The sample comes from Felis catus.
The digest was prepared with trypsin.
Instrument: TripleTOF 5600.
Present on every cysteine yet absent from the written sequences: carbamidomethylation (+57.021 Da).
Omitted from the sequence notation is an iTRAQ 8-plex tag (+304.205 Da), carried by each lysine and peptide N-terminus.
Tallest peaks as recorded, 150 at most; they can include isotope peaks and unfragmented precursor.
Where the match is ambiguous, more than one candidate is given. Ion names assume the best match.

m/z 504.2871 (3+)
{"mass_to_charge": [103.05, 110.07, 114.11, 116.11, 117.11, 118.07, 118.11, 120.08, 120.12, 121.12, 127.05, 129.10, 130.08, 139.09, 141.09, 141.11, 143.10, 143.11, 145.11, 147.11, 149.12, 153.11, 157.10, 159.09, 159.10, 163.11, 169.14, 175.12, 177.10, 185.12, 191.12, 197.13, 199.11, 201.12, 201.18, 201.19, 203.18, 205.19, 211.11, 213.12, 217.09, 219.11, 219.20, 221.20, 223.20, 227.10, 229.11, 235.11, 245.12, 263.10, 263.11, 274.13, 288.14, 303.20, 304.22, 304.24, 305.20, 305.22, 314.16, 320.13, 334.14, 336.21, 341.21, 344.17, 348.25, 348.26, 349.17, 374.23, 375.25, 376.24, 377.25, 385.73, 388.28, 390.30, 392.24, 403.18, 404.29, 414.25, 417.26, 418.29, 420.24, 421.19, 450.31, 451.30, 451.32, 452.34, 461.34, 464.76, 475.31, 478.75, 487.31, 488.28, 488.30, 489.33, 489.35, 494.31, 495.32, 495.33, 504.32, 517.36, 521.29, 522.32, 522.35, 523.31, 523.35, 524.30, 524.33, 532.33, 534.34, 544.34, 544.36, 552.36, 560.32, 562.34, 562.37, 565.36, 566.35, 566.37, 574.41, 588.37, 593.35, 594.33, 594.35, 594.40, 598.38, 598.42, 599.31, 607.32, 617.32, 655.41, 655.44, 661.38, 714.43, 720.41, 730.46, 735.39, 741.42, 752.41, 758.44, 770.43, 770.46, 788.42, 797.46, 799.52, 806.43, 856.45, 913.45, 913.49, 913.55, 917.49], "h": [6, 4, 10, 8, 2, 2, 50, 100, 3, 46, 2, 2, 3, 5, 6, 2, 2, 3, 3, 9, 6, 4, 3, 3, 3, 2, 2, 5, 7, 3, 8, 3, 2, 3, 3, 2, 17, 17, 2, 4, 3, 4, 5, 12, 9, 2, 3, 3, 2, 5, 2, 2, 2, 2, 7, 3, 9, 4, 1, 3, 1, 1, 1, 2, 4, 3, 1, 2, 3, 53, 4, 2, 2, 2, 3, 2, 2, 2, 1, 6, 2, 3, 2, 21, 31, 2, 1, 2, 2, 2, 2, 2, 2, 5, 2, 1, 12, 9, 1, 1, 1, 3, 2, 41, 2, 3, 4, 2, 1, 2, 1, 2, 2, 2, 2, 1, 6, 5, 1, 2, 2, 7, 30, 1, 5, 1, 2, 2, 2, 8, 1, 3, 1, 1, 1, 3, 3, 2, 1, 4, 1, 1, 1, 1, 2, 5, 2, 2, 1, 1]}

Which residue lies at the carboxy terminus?
Lysine, symbol K.

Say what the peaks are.
| m/z | ion |
|---|---|
| 451.32 | y1 |
| 598.38 | y2 |
| 655.41 | y3 |
| 770.43 | y4 |
| 385.73 | y4++ |
| 917.49 | y5 |
| 376.24 | b1 |
| 523.31 | b2 |
| 594.35 | b3 |
| 741.42 | b4 |
| 856.45 | b5 |
| 913.45 | b6 |
| 752.41 | y4-H2O |
| 348.25 | a1 |
| 495.32 | a2 |
| 566.35 | a3 |
| 114.11 | reporter ion |
| 116.11 | reporter ion |
| 117.11 | reporter ion |
| 118.11 | reporter ion |
| 120.12 | reporter ion |
| 121.12 | reporter ion |
| 377.25 | b1 iso1 |

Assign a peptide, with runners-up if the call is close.
- AFAFDGFK 99%